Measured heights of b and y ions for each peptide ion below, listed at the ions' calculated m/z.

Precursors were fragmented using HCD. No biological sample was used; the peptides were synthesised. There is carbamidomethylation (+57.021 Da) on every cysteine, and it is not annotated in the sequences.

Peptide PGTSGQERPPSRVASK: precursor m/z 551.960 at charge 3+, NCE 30
147.113 5 y1
155.081 21 b2
256.129 7 b3
407.196 4 b8++
499.299 6 y9++
656.360 22 y12++
699.876 25 y13++
750.400 51 y14++
754.384 3 b15++
778.911 100 y15++
841.489 5 y8

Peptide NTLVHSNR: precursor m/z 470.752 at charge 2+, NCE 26
175.119 3 y1
216.098 43 b2
257.130 15 y4++
289.162 3 y2
306.664 11 y5++
329.182 29 b3
363.206 32 y6++
376.194 28 y3
413.730 21 y7++
428.250 8 b4
513.253 100 y4
565.309 5 b5
612.321 82 y5
725.405 48 y6
766.384 1 b7
826.453 1 y7

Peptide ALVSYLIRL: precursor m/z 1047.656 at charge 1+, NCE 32
185.128 23 b2
284.197 42 b3
371.229 23 b4
534.292 52 b5
647.376 85 b6
760.460 27 b7
916.561 100 b8

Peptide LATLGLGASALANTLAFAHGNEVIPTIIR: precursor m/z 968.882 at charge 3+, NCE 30
175.119 11 y1
185.128 17 b2
286.176 33 b3
288.203 3 y2
401.287 2 y3
456.282 17 b5
569.366 6 b6
599.388 41 y5
624.857 6 y11++
626.387 3 b7
660.375 3 y12++
697.424 4 b8
712.472 7 y6
733.909 6 y13++
769.428 7 y14++
811.540 4 y7
825.970 3 y15++
876.494 8 y16++
933.515 15 y17++
1025.576 25 y19++
1054.625 5 y9
1061.094 30 y20++
1104.610 56 y21++
1111.647 24 y10
1140.129 24 y22++
1168.640 100 y23++
1225.182 20 y24++
1248.706 21 y11
1253.693 56 y25++
1310.234 5 y26++
1319.743 18 y12
1466.811 13 y13
1537.849 12 y14
1650.933 3 y15

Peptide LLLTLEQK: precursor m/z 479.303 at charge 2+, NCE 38
147.113 19 y1
227.175 88 b2
275.171 58 y2
340.259 3 b3
404.214 33 y3
441.307 2 b4
517.298 44 y4
618.346 73 y5
731.430 100 y6
844.514 22 y7

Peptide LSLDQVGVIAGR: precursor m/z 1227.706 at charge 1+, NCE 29
175.119 7 y1
232.140 2 y2
303.178 4 y3
416.262 2 y4
429.234 1 b4
515.330 1 y5
557.293 2 b5
572.352 4 y6
656.361 5 b6
671.420 5 y7
713.383 4 b7
799.478 100 y8
812.451 8 b8
914.505 4 y9
925.535 4 b9
996.572 3 b10
1027.589 1 y10

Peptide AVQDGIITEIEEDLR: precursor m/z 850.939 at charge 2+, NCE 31
171.113 16 b2
175.119 9 y1
288.203 39 y2
299.171 14 b3
403.230 6 y3
414.198 19 b4
471.220 21 b5
532.273 8 y4
584.304 20 b6
661.315 16 y5
697.388 3 b7
765.886 3 y13++
774.399 21 y6
903.442 23 y7
1004.490 83 y8
1117.573 100 y9
1230.658 11 y10
1287.679 19 y11
1402.706 26 y12
1530.765 2 y13

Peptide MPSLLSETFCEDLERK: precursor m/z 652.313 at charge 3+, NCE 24
147.113 11 y1
229.101 9 b2
273.174 4 y4++
303.214 6 y2
316.133 4 b3
429.217 7 b4
475.224 3 y7++
542.301 5 b5
548.758 3 y8++
599.282 6 y9++
660.367 5 y5
663.803 4 y10++
707.319 40 y11++
758.375 10 b7
763.861 42 y12++
789.410 6 y6
820.403 20 y13++
859.423 5 b8
863.919 73 y14++
912.446 100 y15++
949.441 8 y7
1096.509 3 y8

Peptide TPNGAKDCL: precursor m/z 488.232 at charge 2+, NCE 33
132.102 18 y1
199.108 26 b2
292.133 14 y2
437.708 100 y8++
535.254 26 y4
606.292 14 y5
663.313 52 y6
684.331 7 b7
777.356 76 y7
874.409 10 y8

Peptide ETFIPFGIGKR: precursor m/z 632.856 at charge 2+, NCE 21
175.119 2 y1
231.098 3 b2
360.235 3 y3
378.166 32 b3
387.735 9 y7++
444.277 4 y8++
473.319 1 y4
491.250 19 b4
517.811 10 y9++
530.341 2 y5
568.335 4 y10++
588.303 1 b5
677.409 2 y6
774.462 100 y7
887.546 5 y8
905.477 1 b8
1034.615 4 y9
1090.593 1 b10

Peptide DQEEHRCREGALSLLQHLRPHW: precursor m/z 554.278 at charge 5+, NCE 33
205.097 95 y1
244.093 61 b2
342.156 16 y2
354.701 3 y5++
362.870 7 y8+++
373.135 7 b3
398.173 3 b6++
400.565 9 y9+++
423.230 87 y6++
429.575 9 y10+++
433.183 2 b10+++
439.209 34 y3
456.862 8 b11+++
487.259 38 y7++
494.557 6 b12+++
523.567 11 b13+++
543.801 100 y8++
595.310 67 y4
600.343 48 y9++
643.859 71 y10++
658.348 4 y16+++
684.789 37 b11++
687.329 4 b17+++
708.394 66 y5
784.847 30 b13++
841.389 36 b14++
845.453 49 y6
897.931 13 b15++
961.961 4 b16++
973.511 10 y7

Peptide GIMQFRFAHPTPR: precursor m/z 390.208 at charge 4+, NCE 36
171.113 35 b2
175.119 100 y1
235.640 24 y4++
272.172 60 y2
373.219 40 y3
470.272 97 y4
564.807 20 y9++
607.331 10 y5
628.836 9 y10++

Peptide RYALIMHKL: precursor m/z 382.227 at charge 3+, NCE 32
132.102 6 y1
199.132 1 y3++
260.197 38 y2
320.172 23 b2
391.209 100 b3
397.256 29 y3
504.293 89 b4
528.296 23 y4
617.377 14 b5
641.380 5 y5
748.417 5 b6

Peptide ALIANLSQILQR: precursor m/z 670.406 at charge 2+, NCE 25
175.119 27 y1
185.128 56 b2
298.213 39 b3
303.178 27 y2
369.250 28 b4
416.262 23 y3
483.293 20 b5
529.346 20 y4
578.346 22 y10++
596.377 19 b6
744.436 100 y6
924.551 21 b9
971.563 58 y8
1042.600 83 y9